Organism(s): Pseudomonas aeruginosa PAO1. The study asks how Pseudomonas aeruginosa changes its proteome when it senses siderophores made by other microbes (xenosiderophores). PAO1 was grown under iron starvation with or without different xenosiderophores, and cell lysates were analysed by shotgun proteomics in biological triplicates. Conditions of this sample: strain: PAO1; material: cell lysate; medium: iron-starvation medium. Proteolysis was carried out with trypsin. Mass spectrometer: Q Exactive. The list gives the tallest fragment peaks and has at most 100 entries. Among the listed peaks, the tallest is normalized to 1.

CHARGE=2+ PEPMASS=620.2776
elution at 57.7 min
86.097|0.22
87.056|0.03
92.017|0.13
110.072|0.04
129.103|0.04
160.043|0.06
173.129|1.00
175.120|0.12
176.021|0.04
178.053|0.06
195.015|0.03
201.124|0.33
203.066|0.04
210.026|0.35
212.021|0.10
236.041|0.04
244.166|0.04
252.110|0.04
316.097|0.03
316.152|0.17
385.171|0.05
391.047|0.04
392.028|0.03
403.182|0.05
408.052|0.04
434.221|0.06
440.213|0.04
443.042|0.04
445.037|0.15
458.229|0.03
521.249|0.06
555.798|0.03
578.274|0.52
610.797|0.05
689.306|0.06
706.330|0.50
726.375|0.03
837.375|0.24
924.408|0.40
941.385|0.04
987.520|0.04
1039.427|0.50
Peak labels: 175.120: y1 +R; 434.221: y3 +MQ; 521.249: y4 +S; 578.274: y5 +G; 706.330: y6 +Q; 837.375: y7 +M; 924.408: y8 +S; 1039.427: y9 +D; 201.124: b2 +SL; 316.152: b3 +D; 403.182: b4 +S; 689.306: y6-NH3; 385.171: b4-H2O; 173.129: a2; 203.066: DS internal; 86.097: immonium L/I
ID: SLDSMQGSMQR (confidence 0.99)
Modifications: none
Calculated monoisotopic mass: 1238.5384 Da
Explained intensity: 73%
Neutral mass: 1238.541 Da
Order taken from the database: S1-L2, M9-Q10